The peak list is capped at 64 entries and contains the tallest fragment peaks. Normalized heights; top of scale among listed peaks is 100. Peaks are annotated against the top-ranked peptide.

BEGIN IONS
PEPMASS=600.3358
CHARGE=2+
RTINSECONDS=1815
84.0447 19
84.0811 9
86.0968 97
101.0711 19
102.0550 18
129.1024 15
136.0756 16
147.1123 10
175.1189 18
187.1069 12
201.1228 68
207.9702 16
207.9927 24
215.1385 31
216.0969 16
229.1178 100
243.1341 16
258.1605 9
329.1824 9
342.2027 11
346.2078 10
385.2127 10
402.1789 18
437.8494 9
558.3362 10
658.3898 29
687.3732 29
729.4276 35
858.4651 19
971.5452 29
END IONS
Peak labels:
* 229.1178 = b2
* 86.0968 = imm(L/I)
* 201.1228 = a2
* 729.4276 = y7
* 215.1385 = int(EL-28)
* 971.5452 = y9
* 658.3898 = y6
* 101.0711 = imm(Q)
* 858.4651 = y8
* 84.0447 = imm(E-18)
* 102.0550 = imm(E)
* 243.1341 = int(EL)
* 129.1024 = y1-18
* 342.2027 = b3
* 147.1123 = y1
* 346.2078 = y3
* 84.0811 = imm(K-17)
* 329.1824 = y3-17
Matches:
  VELEAALQQAK: 0.99
Modifications: none
Calculated monoisotopic mass: 1198.6558 Da
Matched intensity: 74%
Bond coverage: 6 of 10
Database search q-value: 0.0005
From protein: Keratin, type II cytoskeletal 4 (KRT4, P19013)
Protein's organism: Homo sapiens
Residues whose order the peaks leave open: V1-E2, A6-Q8, Q9-A10

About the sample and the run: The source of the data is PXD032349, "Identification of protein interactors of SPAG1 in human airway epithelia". The sample under study is from Homo sapiens. Enzyme: trypsin. Run on Q Exactive HF, fragmented with HCD.